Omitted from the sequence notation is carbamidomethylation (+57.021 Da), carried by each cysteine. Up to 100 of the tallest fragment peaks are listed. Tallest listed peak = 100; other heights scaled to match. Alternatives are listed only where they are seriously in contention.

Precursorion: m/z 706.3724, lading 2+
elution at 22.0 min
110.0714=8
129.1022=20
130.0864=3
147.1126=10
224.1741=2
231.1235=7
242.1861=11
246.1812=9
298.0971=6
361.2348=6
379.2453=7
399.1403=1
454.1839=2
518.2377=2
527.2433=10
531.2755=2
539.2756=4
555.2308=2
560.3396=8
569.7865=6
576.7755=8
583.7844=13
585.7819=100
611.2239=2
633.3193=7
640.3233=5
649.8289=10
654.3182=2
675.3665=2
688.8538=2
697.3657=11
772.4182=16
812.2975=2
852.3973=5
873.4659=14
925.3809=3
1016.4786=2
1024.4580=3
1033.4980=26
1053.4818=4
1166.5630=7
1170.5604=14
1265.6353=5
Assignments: y1 +K (147.11), y2 +V (246.18), y5 +SNI (560.34), y6 +D (675.37), y7 +P (772.42), y8 +T (873.47), y9 +C (1033.50), y10 +H (1170.56), y10++ (585.78), y11++ +K (649.83), b2 +LK (242.19), b3 +H (379.25), b4 +C (539.28), b5 +T (640.32), b7 +PD (852.40), b9 +SN (1053.48), b9++ (527.24), b10 +I (1166.56), b10++ (583.78), b11 +V (1265.64), b11++ (633.32), y1-H2O (129.10), y1-NH3 (130.09), y9-NH3 (1016.48), y10-H2O++ (576.78), b2-H2O (224.17), b3-H2O (361.23), b9-H2O++ (518.24), precursor-H2O++ (697.37), HC internal (298.10), immonium H (110.07)
Top candidate: LKHCTPDSNIVK
Est. probability: 99%
Other contenders: none found
Precursor mass error: +0.9 ppm
Explained intensity: 91%
Bond coverage: 10 of 11
Protein: E3 ubiquitin-protein ligase SMURF2 (SMURF2, Q9HAU4)
Taxon: Homo sapiens
Observed mass: 1410.730 Da

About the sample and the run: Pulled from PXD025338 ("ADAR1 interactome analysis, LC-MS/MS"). Species sampled: Homo sapiens. Conditions of this sample: strain: HEK-293T; material: cells. The proteins underwent trypsin digestion. Fragmentation was carried out by HCD, with Q Exactive as the instrument.